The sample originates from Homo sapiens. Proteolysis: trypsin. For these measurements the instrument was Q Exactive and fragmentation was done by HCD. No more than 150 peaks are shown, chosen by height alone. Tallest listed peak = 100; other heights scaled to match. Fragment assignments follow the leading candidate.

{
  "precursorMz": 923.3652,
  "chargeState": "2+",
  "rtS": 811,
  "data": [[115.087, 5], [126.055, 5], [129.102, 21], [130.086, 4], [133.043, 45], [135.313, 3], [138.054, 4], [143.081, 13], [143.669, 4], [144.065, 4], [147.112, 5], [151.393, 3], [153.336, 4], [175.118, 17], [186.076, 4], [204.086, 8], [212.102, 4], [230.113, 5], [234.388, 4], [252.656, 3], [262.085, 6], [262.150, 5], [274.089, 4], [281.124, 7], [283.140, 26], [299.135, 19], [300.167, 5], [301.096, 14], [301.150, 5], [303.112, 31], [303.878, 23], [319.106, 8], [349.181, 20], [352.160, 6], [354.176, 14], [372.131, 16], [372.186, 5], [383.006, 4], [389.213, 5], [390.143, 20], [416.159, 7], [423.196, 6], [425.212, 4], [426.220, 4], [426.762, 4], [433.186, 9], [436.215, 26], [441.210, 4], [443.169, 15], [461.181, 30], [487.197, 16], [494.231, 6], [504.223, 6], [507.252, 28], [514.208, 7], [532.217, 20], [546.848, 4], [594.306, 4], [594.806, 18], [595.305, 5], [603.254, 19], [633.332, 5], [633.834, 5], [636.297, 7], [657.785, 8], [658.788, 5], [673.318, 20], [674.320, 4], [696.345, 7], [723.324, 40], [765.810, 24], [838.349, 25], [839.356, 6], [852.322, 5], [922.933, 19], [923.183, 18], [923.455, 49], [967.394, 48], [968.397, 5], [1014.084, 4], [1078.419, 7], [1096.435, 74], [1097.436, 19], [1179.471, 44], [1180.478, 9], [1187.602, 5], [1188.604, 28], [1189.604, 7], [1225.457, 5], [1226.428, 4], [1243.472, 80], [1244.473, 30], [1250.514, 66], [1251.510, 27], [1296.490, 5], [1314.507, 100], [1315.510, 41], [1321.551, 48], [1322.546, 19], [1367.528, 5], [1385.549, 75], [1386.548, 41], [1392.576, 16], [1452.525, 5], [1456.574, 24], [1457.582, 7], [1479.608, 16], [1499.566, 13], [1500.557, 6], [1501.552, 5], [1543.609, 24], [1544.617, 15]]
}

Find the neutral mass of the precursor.
Mass (neutral) 1844.716 Da, computed as (m/z − 1.00728) × 2.

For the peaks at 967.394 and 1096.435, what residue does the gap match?
Gap of 129.041 observed, consistent with residue mass 129.043 for glutamate (E).

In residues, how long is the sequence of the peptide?
18 residues long.

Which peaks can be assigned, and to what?
y1 +R 175.118; y2 +S 262.150; y3 +S 349.181; y4 +S 436.215; y5 +A 507.252; y6 +E 636.297; y7 +S 723.324; y8 +D 838.349; y9 +E 967.394; y10 +E 1096.435; y11 +M(ox) 1243.472; y12 +A 1314.507; y13 +A 1385.549; y14 +A 1456.574; y15 +S 1543.609; y16^2 +C(cam) 852.322; b2 +AA 143.081; b3 +C(cam) 303.112; b4 +S 390.143; b5 +A 461.181; b6 +A 532.217; b7 +A 603.254; y10-H2O 1078.419; y11-CH4SO 1179.471; y11-H2O 1225.457; y12-CH4SO 1250.514; y12-H2O 1296.490; y13-CH4SO 1321.551; y13-H2O 1367.528; y14-CH4SO 1392.576; y15-CH4SO 1479.608; b4-H2O 372.131; b5-H2O 443.169; b6-H2O 514.208; a2 115.087; a5 433.186; a6 504.223; int SAA-H2O 212.102; int SAA 230.113; int AC(cam)S-H2O 301.096; int SAAA 301.150; int AC(cam)S 319.106; immonium C(cam) 133.043; y8 M+1 839.356; y9 M+1 968.397; y10 M+1 1097.436; y11-CH4SO M+1 1180.478; y11 M+1 1244.473; y12-CH4SO M+1 1251.510; y12 M+1 1315.510; y13-CH4SO M+1 1322.546; y13 M+1 1386.548; y14 M+1 1457.582; y15 M+1 1544.617

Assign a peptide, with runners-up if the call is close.
AAC(cam)SAAAM(ox)EEDSEASSSR (99%)